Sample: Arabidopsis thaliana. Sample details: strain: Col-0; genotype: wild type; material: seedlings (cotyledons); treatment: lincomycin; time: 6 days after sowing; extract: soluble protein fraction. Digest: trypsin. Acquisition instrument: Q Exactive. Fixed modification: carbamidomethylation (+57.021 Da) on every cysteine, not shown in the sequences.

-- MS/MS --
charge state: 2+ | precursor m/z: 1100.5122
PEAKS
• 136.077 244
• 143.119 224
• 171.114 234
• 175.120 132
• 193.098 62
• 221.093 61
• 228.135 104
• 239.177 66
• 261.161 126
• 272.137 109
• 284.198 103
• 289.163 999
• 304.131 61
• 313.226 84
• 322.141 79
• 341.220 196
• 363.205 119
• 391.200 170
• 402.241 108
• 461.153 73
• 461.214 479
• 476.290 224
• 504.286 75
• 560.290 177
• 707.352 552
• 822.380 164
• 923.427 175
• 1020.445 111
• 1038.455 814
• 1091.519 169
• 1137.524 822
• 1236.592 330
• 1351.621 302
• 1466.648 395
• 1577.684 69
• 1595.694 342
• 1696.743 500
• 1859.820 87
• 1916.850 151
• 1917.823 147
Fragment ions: 175.120 -> y1, 289.163 -> y2, 461.214 -> y4, 707.352 -> y6, 822.380 -> y7, 923.427 -> y8, 1038.455 -> y9, 1137.524 -> y10, 1236.592 -> y11, 1351.621 -> y12, 1466.648 -> y13, 1595.694 -> y14, 1696.743 -> y15, 1859.820 -> y16, 171.114 -> b2, 284.198 -> b3, 341.220 -> b4, 504.286 -> b5, 272.137 -> y2-NH3, 1020.445 -> y9-H2O, 1577.684 -> y14-H2O, 143.119 -> a2, 313.226 -> a4, 476.290 -> a5, 193.098 -> internal-GY-CO, 221.093 -> internal-GY, 304.131 -> internal-GYT-H2O, 322.141 -> internal-GYT, 461.153 -> internal-TEDD, 136.077 -> imm. Y
Proposed sequence: GILGYTEDDVVS[Formyl]TDFVGDNR, 90%
Chemical formula: C94H142N24O37 | Monoisotopic mass: 2198.9968 Da | Precursor error: +5.9 ppm | Matched intensity: 86% | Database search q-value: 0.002 | Precursor neutral mass: 2199.010 Da